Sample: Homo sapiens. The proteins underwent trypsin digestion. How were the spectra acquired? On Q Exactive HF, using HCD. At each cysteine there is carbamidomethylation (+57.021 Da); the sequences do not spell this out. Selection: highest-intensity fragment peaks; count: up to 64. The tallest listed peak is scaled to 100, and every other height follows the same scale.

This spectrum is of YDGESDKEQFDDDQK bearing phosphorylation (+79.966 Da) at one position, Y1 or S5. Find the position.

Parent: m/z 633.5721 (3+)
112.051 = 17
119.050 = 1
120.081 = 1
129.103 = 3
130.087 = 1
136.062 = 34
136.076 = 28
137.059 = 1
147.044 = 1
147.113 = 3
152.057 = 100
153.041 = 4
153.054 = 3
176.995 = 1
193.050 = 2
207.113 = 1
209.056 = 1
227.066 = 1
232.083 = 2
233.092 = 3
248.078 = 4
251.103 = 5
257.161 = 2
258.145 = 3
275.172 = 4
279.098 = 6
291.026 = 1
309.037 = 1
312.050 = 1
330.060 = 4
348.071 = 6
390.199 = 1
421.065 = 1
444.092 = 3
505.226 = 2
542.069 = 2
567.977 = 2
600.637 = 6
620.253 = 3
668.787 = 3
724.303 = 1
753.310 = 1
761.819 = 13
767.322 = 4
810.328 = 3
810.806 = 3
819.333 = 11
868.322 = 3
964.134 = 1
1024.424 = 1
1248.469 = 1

Placement on S5 fits b2 at 279.098, y13++ at 810.806 and y14++ at 868.322; placement on Y1 does not. The peptide is YDGES(ph)DKEQFDDDQK; the site is S5.

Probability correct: 0.99
Peak assignments:
imm(F) 120.08
y1-H2O 129.10
y1-NH3 130.09
imm(Y) 136.08
y1 147.11
a2 251.10
y2-H2O 257.16
y2-NH3 258.15
y2 275.17
b2 279.10
y3 390.20
y4 505.23
y5 620.25
y11-H3PO4++ 668.79
y13-H3PO4++ 761.82
y6 767.32
y13++ 810.81
y14-H3PO4++ 819.33
y14++ 868.32
y8 1024.42